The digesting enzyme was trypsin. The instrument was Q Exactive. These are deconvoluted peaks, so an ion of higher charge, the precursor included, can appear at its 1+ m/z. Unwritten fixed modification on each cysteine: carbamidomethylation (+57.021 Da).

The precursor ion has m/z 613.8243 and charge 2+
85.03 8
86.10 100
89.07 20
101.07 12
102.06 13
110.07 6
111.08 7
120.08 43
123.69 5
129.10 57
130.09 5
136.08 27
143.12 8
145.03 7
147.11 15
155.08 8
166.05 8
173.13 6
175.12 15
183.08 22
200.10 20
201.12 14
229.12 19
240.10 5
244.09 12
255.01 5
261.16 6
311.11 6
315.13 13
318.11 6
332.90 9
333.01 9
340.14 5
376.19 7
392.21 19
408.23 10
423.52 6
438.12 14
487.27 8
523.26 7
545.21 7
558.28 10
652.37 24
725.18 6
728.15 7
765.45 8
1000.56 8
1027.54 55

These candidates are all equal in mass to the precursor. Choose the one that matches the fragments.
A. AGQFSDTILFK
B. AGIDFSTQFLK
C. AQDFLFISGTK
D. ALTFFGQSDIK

C, namely AQDFLFISGTK. b and y ions that find a matching peak: 1 for A, 1 for B, 7 for C and 1 for D.

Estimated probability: 99%
What each peak is: 86.10 imm. L/I | 129.10 y1-H2O | 1027.54 y9 | 120.08 imm. F | 652.37 y6 | 183.08 b2-NH3 | 200.10 b2 | 392.21 y4 | 147.11 y1 | 201.12 internal IS | 315.13 b3 | 101.07 imm. Q | 244.09 internal QD | 408.23 internal FLF | 765.45 y7 | 376.19 internal DFL | 173.13 internal IS-CO | 261.16 internal FL | 130.09 y1-NH3